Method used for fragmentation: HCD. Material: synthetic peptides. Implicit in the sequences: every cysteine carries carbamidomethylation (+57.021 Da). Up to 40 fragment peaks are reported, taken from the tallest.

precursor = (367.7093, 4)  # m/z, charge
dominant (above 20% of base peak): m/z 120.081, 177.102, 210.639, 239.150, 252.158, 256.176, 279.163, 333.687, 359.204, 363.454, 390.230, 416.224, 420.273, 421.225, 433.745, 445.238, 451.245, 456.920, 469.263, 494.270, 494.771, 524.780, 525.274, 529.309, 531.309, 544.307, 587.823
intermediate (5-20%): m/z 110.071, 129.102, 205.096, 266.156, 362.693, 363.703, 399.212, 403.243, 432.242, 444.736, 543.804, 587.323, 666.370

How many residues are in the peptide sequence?
Residues: 13.

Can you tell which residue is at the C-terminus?
Arginine, R.

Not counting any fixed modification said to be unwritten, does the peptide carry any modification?
Nope.

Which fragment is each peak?
359.204  y3
416.224  y4
529.309  y5
666.370  y6
333.687  y6(2+)
390.230  y7(2+)
433.745  y8(2+)
469.263  y9(2+)
456.920  y12(3+)
256.176  b2
403.243  b3
266.156  b4(2+)
524.780  y10-NH3(2+)
239.150  b2-NH3
120.081  b2-NH3(2+)
363.454  prec-NH3(4+)
110.071  immonium H
363.703  prec-NH3(4+) M+1

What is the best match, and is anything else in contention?
VRFQASIHLGPSR
How sure: 0.99

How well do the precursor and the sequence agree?
Against the calculated m/z of 367.7099, the error is -1.7 ppm.